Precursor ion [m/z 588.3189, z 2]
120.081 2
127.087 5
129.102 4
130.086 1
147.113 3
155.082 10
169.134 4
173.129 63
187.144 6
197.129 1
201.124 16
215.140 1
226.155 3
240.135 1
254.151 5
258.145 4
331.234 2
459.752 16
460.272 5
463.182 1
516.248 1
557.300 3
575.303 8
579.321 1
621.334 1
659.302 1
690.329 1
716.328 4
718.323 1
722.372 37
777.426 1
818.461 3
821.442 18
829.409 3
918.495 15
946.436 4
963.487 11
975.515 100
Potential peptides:
1. TVGPVFDEALK 0.99
Calculated monoisotopic mass: 1174.6234 Da
Intensity explained: 86%
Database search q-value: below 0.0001
Protein: Nuclear speckle splicing regulatory protein 1 (LOC113496540, A0A7E5VTX4)
Position in protein: 346-356
Assigned peaks:
imm(F): 120.081
int. GP-CO: 127.087
y1-H2O+: 129.102
y1-NH3+: 130.086
y1+: 147.113
int. GP: 155.082
int. PV-CO: 169.134
a2+: 173.129
int. PV: 197.129
b2+: 201.124
b3-H2O+: 240.135
int. VGP: 254.151
b3+: 258.145
y3+: 331.234
y8++: 459.752
int. FDEA: 463.182
y5+: 575.303
int. PVFDEA: 659.302
y6+: 722.372
y7+: 821.442
y8+: 918.495
y9+: 975.515

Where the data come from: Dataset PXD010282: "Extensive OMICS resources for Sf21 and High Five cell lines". Species listed for the study: Spodoptera frugiperda and Trichoplusia ni. Recorded for this sample: strain: High Five; material: cells; extract: tryptic peptides, high pH reversed-phase prefractionated; method: MaxQuant Andromeda peak list, HCD FTMS. The protease here was trypsin. Fragment peaks have been charge-reduced to 1+ wherever their charge could be determined.